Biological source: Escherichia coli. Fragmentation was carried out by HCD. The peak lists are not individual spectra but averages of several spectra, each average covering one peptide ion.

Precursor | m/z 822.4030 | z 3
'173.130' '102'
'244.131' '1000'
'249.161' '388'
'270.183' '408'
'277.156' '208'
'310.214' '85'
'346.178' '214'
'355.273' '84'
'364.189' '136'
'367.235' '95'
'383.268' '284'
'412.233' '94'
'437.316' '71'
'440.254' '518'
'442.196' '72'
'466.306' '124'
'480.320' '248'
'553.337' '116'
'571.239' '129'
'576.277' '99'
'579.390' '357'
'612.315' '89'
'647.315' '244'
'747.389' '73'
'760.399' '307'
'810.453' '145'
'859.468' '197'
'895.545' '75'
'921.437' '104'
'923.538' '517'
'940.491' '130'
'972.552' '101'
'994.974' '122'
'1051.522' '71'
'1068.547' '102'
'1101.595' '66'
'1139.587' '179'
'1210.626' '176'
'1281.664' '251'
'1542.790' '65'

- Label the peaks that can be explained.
  m/z 249.16: a2
m/z 1281.66: y12
m/z 346.18: b3-18
m/z 277.16: b2
m/z 1139.59: y10
m/z 1210.63: y11
m/z 364.19: b3
m/z 940.49: y8
m/z 994.97: y19^2
m/z 921.44: y18^2
m/z 1068.55: y9
m/z 412.23: y3
m/z 612.32: y5
m/z 1051.52: y20^2

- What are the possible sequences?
  YLSIFSDGDSVAAAQSQLAEHQK
Certainty: 99%
Alternative assignments: nothing close

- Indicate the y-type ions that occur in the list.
  y3, y5, y8, y9, y10, y11, y12, y18, y19 and y20.